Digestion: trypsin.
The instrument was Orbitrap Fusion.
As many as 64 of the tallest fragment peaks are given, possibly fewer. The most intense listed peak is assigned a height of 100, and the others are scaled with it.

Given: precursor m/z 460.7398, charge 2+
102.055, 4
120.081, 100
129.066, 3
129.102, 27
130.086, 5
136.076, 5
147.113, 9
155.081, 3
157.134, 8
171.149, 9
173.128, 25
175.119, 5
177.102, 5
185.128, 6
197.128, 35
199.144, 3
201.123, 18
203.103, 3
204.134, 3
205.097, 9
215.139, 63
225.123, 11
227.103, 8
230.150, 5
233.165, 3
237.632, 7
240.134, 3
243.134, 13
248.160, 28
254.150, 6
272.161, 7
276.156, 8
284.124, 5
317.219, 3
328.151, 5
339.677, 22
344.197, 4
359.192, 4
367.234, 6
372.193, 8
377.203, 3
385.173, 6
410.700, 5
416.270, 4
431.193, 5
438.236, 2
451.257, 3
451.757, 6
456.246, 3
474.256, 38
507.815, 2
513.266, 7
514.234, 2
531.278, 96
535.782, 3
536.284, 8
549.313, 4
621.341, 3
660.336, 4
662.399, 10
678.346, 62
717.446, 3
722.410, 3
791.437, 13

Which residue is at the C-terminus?
Lysine, K.

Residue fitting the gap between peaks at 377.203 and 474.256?
It works out to 97.053, which fits proline (P) (residue mass 97.053).

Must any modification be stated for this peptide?
No modification to report.

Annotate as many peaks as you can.
147.113 -> y1, 248.160 -> y2, 377.203 -> y3, 474.256 -> y4, 237.632 -> y4^2, 531.278 -> y5, 678.346 -> y6, 339.677 -> y6^2, 791.437 -> y7, 243.134 -> b2, 129.102 -> y1-H2O, 130.086 -> y1-NH3, 230.150 -> y2-H2O, 359.192 -> y3-H2O, 456.246 -> y4-H2O, 513.266 -> y5-H2O, 660.336 -> y6-H2O, 225.123 -> b2-H2O, 372.193 -> b3-H2O, 102.055 -> a1, 215.139 -> a2, 155.081 -> int. GP, 177.102 -> int. FG-CO, 205.097 -> int. FG, 227.103 -> int. PE, 284.124 -> int. GPE, 328.151 -> int. PET, 385.173 -> int. GPET, 431.193 -> int. FGPE, 120.081 -> Imm-F

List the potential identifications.
ELFGPETK - 99%

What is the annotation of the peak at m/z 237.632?
The ion observed at m/z 237.632 is y4^2. It represents the last 4 residues (PETK), charge 2+.

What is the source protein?
Phenylalanine--tRNA ligase alpha subunit (pheS, A0A3E2VMH8, Enterocloster citroniae), residues 235 to 242 (other genes whose proteins hold it: 2).

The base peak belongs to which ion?
What appears at m/z 120.081 is Imm-F, namely the immonium ion of phenylalanine.

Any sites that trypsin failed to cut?
Zero.